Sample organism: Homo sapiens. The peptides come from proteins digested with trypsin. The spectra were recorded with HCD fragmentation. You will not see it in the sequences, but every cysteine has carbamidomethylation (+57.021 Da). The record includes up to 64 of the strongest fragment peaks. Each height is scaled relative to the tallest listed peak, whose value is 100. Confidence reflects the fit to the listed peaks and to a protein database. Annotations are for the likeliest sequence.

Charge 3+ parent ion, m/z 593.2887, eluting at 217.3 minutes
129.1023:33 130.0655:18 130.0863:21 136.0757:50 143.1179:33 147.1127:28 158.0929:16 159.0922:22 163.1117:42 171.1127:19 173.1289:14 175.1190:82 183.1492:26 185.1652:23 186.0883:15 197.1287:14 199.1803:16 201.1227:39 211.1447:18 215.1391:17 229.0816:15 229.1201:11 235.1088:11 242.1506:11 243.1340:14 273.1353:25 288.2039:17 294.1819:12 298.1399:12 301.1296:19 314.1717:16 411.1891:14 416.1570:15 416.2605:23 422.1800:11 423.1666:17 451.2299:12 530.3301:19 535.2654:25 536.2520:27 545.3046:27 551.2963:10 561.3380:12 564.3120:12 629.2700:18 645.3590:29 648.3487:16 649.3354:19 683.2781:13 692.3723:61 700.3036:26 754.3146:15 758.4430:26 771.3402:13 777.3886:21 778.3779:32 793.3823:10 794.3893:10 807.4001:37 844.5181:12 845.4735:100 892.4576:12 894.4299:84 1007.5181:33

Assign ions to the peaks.
mz,ion
158.0929,y1-NH3
159.0922,immonium W
175.1190,y1
273.1353,a2
288.2039,y2
301.1296,b2
416.1570,b3
416.2605,y3
545.3046,y4
629.2700,b5
683.2781,b6-NH3
692.3723,y5
700.3036,b6
754.3146,b7-NH3
771.3402,b7
807.4001,y6
894.4299,y7
1007.5181,y8

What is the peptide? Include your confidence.
NWDVNAALSDFEQLR (confidence 0.99)